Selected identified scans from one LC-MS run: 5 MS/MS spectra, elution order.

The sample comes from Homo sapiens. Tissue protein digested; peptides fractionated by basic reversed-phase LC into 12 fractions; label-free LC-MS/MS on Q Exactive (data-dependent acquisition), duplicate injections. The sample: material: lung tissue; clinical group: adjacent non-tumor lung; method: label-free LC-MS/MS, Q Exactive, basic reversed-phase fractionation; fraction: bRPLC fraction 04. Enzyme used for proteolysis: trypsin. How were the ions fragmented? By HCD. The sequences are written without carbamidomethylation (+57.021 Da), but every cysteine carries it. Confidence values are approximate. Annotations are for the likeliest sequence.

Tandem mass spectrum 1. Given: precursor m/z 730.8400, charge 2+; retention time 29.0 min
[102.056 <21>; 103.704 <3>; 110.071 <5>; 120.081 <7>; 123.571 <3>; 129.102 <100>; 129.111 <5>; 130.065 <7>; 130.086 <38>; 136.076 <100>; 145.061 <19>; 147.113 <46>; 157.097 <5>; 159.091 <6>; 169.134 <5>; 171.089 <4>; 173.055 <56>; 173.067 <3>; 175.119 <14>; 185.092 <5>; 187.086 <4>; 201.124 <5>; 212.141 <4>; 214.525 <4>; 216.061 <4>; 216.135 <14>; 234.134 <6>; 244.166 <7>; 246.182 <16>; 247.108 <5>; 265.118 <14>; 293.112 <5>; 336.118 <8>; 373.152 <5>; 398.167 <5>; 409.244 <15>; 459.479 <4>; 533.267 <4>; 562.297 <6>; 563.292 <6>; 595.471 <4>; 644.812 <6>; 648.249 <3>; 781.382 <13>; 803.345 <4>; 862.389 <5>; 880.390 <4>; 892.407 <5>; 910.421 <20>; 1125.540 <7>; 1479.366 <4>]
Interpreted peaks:
136.076 imm Y
129.102 y1-H2O
173.055 b1
147.113 y1
130.086 y1-NH3
102.056 imm E
910.421 y7
145.061 a1
246.182 y2
409.244 y3
265.118 int(EY-CO)
216.135 int(SK)
781.382 y6
336.118 b2
1125.540 y9
159.091 imm W
644.812 y10^2+
293.112 int(EY)
373.152 int(EGW)
892.407 y7-H2O
Suggested sequence: (carb)-EYSKEGWEYVK
Est. probability: 99%

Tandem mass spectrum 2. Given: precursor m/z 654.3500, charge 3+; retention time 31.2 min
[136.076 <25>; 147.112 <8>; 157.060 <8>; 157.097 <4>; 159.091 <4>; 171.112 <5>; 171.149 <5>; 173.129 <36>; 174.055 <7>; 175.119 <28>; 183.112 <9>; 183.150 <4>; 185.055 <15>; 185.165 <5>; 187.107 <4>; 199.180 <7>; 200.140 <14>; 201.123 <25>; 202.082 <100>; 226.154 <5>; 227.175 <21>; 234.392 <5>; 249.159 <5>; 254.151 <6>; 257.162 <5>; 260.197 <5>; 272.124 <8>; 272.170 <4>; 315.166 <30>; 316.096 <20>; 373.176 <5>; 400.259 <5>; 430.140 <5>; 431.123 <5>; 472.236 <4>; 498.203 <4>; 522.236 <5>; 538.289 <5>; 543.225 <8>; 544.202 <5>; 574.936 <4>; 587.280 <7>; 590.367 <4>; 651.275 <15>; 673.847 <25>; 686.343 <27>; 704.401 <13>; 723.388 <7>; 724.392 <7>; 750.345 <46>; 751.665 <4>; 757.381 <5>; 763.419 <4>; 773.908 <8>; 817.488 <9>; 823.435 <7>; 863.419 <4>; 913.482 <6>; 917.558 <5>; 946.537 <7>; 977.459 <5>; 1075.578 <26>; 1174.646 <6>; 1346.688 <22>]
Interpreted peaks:
202.082 b2
173.129 int(VT-CO)
315.166 b3
175.119 y1
1075.578 y9
201.123 int(VT)
673.847 y12^2+
1346.688 y12
185.055 b2-NH3
704.401 y6
817.488 y7
183.112 int(VT-H2O)
272.124 int(VGD)
773.908 y14^2+
946.537 y8
723.388 y13^2+
823.435 y15^2+
1174.646 y10
538.289 y9^2+
157.097 int(VG)
590.367 y5
187.107 int(VS)
Suggested sequence: SNIVTVGDVEEINKTVSR selected as M+1
Est. probability: 90%

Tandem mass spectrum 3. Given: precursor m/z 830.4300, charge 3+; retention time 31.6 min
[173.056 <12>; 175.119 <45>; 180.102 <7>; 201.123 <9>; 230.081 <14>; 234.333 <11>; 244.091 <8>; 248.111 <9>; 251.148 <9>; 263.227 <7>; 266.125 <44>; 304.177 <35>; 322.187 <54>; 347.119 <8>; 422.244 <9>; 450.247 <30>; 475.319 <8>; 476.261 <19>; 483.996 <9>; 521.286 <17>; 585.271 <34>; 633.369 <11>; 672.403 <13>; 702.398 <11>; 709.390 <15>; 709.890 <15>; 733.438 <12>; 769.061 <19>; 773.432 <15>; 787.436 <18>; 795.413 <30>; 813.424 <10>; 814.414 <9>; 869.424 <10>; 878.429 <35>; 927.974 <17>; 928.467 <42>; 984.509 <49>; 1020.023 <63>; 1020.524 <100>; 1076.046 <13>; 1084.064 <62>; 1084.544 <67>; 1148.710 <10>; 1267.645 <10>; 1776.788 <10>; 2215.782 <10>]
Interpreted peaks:
1020.524 y19^2+ iso1
1020.023 y19^2+
1084.064 b21^2+
322.187 b3
984.509 y18^2+
175.119 y1
266.125 int(HQ)
878.429 y16^2+
304.177 b3-H2O
450.247 b4
795.413 y7
476.261 y8^2+
521.286 b5
927.974 y17^2+
733.438 b7
869.424 y16-H2O^2+
1267.645 y11-NH3
422.244 b8-H2O^2+
814.414 y15^2+
251.148 int(IH)
Suggested sequence: AIHQALVQQGSAFADRPAFASFR selected as M+1
Est. probability: 90%

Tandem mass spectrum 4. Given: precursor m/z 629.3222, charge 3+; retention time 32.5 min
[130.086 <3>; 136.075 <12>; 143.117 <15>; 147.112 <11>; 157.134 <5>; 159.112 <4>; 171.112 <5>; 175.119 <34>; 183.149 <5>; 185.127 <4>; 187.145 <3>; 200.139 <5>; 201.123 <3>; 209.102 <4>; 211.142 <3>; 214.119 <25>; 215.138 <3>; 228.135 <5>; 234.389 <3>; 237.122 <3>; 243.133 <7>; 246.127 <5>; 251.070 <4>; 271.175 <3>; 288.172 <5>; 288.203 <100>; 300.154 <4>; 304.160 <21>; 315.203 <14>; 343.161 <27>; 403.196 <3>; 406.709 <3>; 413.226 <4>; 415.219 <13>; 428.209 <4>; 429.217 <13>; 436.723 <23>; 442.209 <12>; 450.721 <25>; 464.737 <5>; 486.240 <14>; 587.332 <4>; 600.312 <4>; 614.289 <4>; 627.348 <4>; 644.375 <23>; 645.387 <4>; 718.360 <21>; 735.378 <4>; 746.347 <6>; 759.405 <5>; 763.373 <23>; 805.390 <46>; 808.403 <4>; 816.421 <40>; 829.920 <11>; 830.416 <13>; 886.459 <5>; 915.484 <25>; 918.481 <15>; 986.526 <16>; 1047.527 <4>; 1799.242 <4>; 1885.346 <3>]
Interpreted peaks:
288.203 y2
816.421 y7
175.119 y1
343.161 int(AVGD)
450.721 b7^2+
915.484 y8
644.375 y5
763.373 b6
986.526 y9
143.117 int(AV-CO)
486.240 b8^2+
830.416 y14^2+ iso1
136.075 imm Y
442.209 b7-NH3^2+
829.920 y14^2+
746.347 b6-NH3
759.405 y6
886.459 y15^2+
200.139 a2
228.135 b2
171.112 int(AV)
627.348 y5-NH3
600.312 b5
209.102 int(HA)
735.378 a6
271.175 y2-NH3
215.138 int(LT)
187.145 int(LT-CO)
Suggested sequence: (carb)-ALTDRYHAVGDQLDLR
Est. probability: 99%

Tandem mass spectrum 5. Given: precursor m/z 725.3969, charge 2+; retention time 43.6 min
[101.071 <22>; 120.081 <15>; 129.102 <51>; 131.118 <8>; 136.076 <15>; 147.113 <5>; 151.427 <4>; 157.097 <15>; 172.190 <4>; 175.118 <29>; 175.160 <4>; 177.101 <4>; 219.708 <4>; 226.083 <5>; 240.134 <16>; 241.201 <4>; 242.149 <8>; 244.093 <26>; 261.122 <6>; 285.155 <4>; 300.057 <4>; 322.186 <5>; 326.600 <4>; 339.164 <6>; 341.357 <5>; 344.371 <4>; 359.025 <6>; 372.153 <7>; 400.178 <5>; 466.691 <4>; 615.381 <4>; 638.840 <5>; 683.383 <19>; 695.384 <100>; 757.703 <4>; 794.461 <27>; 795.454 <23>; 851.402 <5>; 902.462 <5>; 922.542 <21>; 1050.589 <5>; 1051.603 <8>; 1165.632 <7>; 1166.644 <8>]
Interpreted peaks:
695.384 y5
129.102 a1
175.118 y1
794.461 y6
244.093 int(QD)
101.071 imm Q
922.542 y7
120.081 imm F
136.076 imm Y
157.097 b1
1166.644 y9 iso1
372.153 int(QDQ)
1165.632 y9
261.122 int(PY)
1050.589 y8
322.186 y2
400.178 b3
638.840 y10-NH3^2+
285.155 b2
Suggested sequence: (carb)-IQDQKVPYIFR
Est. probability: 99%